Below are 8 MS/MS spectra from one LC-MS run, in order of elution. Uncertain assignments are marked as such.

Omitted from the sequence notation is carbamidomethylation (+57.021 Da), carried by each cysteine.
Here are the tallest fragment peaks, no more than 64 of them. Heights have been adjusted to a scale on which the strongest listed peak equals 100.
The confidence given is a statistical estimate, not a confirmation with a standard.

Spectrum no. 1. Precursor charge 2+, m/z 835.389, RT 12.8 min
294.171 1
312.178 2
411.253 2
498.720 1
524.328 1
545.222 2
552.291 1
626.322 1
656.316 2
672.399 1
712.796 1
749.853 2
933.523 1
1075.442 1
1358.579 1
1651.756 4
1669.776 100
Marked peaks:
- y2+ +HR, 312.178
- y3+ +V, 411.253
- y4+ +L, 524.328
- y11++, 656.316
- b6+, 545.222
- p+, 1669.776
Putative peptide: ATGEGEDDENKLVHR [fairly confident, 90%]
PTMs: none
Calculated mass: 1668.7703 Da
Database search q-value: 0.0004
Precursor neutral mass: 1668.763 Da

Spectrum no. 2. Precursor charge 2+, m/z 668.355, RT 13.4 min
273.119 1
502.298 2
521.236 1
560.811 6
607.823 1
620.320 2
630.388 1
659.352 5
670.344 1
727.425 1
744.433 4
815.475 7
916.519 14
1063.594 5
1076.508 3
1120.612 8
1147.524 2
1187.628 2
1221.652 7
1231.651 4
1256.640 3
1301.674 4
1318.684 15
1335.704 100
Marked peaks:
- y5+, 502.298
- y6+ +K, 630.388
- y7+ +N, 744.433
- y8+ +A, 815.475
- y9+ +T, 916.519
- y10+ +F, 1063.594
- y11+ +G, 1120.612
- y11++, 560.811
- y12+ +T, 1221.652
- b3+ +NTG, 273.119
- b5+ +FT, 521.236
- b11+, 1076.508
- p-H2O++, 659.352
- p+, 1335.704
Putative peptide: NTGFTANKGGQIK [confident, 99%]
PTMs: none
Calculated mass: 1334.6943 Da
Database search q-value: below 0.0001
Precursor neutral mass: 1334.695 Da

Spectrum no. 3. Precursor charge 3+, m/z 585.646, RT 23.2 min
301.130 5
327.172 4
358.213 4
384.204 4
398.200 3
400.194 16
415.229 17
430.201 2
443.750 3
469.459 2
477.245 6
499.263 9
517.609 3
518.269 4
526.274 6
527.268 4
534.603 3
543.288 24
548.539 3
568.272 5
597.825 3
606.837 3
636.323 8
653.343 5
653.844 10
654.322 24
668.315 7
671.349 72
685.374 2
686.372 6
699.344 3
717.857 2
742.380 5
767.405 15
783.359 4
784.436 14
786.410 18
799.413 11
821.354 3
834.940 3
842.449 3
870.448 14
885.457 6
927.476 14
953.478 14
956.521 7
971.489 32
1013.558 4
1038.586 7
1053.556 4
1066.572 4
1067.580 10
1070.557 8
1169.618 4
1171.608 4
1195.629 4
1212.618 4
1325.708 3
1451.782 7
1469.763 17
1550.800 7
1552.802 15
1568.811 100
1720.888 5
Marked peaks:
- y3+ +NPK, 358.213
- y4+ +G, 415.229
- y5+ +Q, 543.288
- y6+ +Q, 671.349
- y7+ +L, 784.436
- y9+ +AT, 956.521
- y11+ +GG, 1070.557
- y12+ +V, 1169.618
- y13++ +H, 653.844
- y14+ +Y, 1469.763
- y15+ +V, 1568.811
- b6+, 685.374
- b7+ +G, 742.380
- b8+ +G, 799.413
- b9+ +A, 870.448
- b10+ +T, 971.489
- b12+ +LQ, 1212.618
- y4-NH3+, 398.200
- y6-NH3+, 654.322
- y7-NH3+, 767.405
- y7-NH3++, 384.204
- y11-NH3++, 527.268
- y15-H2O+, 1550.800
- b10-H2O+, 953.478
- b10-H2O++, 477.245
- b11-H2O+, 1066.572
- b12-NH3+, 1195.629
- b12-H2O++, 597.825
- a9+, 842.449
- internal YH, 301.130
- internal VVYH, 499.263
Putative peptide: SVVYHVGGATLQQGNPK [confident, 99%]
PTMs: none
Calculated mass: 1753.9111 Da
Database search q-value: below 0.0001
Precursor neutral mass: 1753.916 Da

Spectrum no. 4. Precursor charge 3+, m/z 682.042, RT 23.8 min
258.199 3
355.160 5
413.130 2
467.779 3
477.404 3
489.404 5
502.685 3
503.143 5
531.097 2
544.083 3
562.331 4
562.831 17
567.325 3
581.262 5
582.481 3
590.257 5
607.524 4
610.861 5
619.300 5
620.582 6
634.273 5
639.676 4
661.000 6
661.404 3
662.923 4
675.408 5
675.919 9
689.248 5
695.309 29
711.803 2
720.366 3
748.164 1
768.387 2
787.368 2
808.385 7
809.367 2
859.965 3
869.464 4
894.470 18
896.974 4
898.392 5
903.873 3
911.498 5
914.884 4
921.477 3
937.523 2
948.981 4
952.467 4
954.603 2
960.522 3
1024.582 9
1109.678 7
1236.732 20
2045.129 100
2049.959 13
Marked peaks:
- y4+, 581.262
- y6+ +GG, 695.309
- y7+ +L, 808.385
- y8+ +I, 921.477
- y10++ +IV, 567.325
- y16++, 894.470
- b8+, 911.498
- b9+ +I, 1024.582
- b10++ +V, 562.331
- b11+ +I, 1236.732
- b12++ +L, 675.408
- internal PQE, 355.160
Putative peptide: KKPQEGDKIVILGGENYR [fairly confident, 90%]
PTMs: none
Calculated mass: 2043.1113 Da
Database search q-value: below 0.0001
From protein: Phosphoribosylformylglycinamidine synthase (purL, A5FAQ1)
Precursor neutral mass: 2043.104 Da

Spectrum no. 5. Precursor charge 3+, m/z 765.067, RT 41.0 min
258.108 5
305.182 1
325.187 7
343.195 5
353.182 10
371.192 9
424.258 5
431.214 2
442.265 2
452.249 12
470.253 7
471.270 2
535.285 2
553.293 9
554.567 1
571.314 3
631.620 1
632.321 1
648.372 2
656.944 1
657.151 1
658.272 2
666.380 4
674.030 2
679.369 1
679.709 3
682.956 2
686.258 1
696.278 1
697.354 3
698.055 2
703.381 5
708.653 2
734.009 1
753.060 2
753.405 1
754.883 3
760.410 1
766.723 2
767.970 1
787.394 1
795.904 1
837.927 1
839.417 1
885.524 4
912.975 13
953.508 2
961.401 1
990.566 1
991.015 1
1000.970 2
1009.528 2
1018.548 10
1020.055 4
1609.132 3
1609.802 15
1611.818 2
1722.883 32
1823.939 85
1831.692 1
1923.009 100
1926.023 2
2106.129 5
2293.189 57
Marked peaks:
- y3+ +ASK, 305.182
- y13++, 754.883
- y14+ +T, 1609.802
- y15+ +I, 1722.883
- y16+ +T, 1823.939
- y17+ +V, 1923.009
- y18++ +I, 1018.548
- y18+++, 679.369
- b3+ +EGA, 258.108
- b4+ +I, 371.192
- b6+ +VT, 571.314
- b4-H2O+, 353.182
- b5-H2O+, 452.249
- b6-H2O+, 553.293
- b7-H2O+, 666.380
- a4+, 343.195
- p+, 2293.189
- internal TITD, 431.214
- y18+++ isotope, 679.709
Putative peptide: EGAIVTITDINEEKLYQAASK [fairly confident, 90%]
PTMs: none
Calculated mass: 2292.1849 Da
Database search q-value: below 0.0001
From protein: Leucine dehydrogenase (SAMN05444388_10660, A0A1M5PV76)
Precursor neutral mass: 2292.179 Da

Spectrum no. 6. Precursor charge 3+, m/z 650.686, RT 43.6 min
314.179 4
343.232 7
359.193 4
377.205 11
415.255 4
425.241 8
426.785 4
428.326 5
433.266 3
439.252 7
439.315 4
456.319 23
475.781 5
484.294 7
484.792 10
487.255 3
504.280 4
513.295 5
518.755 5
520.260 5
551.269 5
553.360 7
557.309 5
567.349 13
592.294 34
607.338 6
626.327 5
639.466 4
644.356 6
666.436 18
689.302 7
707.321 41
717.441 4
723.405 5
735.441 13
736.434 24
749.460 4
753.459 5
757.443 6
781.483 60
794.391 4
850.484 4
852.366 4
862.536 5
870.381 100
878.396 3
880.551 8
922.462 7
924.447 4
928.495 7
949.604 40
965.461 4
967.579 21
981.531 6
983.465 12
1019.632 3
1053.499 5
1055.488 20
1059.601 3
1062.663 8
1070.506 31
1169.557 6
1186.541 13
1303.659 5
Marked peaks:
- y3+ +ETK, 377.205
- y5+ +SQ, 592.294
- y6+ +D, 707.321
- y7+ +Y, 870.381
- y8+ +I, 983.465
- y9+ +S, 1070.506
- y10+ +V, 1169.557
- b3+ +TLK, 343.232
- b4+ +L, 456.319
- b5+ +P, 553.360
- b7+ +ID, 781.483
- b8+ +V, 880.551
- b9+ +S, 967.579
- b9++, 484.294
- b13++, 723.405
- y3-H2O+, 359.193
- y4-H2O+, 487.255
- y6-H2O+, 689.302
- y7-H2O+, 852.366
- y8-H2O+, 965.461
- b8-H2O+, 862.536
- b9-NH3++, 475.781
- b10-H2O+, 1062.663
- a4+, 428.326
- internal PIDV, 425.241
- internal LPID, 439.252
Putative peptide: TLKLPIDVSIYDSQETK [confident, 99%]
PTMs: none
Calculated mass: 1949.0357 Da
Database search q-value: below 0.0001
From protein: Amino acid/amide ABC transporter substrate-binding protein, HAAT family (SAMN05444388_105126, A0A1M5NUA1)
Precursor neutral mass: 1949.036 Da

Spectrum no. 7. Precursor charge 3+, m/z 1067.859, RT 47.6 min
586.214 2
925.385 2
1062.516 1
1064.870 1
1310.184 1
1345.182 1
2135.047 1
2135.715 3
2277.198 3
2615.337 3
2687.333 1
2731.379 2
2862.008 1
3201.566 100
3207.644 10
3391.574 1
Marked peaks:
- y21+, 2277.198
- y25+, 2731.379
- b5+, 586.214
- b8+ +PEI, 925.385
- p+, 3201.566
Putative peptide: YSGYDPEIGSFNQNVLLSGIDNGRYPVAR [tentative, 60%]; alternatively none of these [tentative, 40%]
Precursor neutral mass: 3200.555 Da

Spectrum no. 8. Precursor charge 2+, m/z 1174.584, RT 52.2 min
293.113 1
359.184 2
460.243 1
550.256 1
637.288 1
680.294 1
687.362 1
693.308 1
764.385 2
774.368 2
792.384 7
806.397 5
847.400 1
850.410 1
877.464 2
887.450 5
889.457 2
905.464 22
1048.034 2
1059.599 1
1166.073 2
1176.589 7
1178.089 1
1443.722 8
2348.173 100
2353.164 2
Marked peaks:
- y4+, 460.243
- y6+ +NL, 687.362
- y7+ +C, 847.400
- y13+, 1443.722
- b5+, 550.256
- b7+ +EL, 792.384
- b8+ +I, 905.464
- b7-H2O+, 774.368
- b8-H2O+, 887.450
- a7+, 764.385
- p-NH3++, 1166.073
- p+, 2348.173
Putative peptide: VGTYEELIPTADLVCNLTPDK [fairly confident, 90%]
PTMs: only the fixed ones
Calculated mass: 2347.1617 Da
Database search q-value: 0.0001
From protein: Ketol-acid reductoisomerase (NADP(+)) (ilvC, A5FFY3)
Precursor neutral mass: 2347.153 Da

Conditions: The sample was prepared from Flavobacterium johnsoniae. The peptides come from proteins digested with trypsin. Recorded on timsTOF Pro.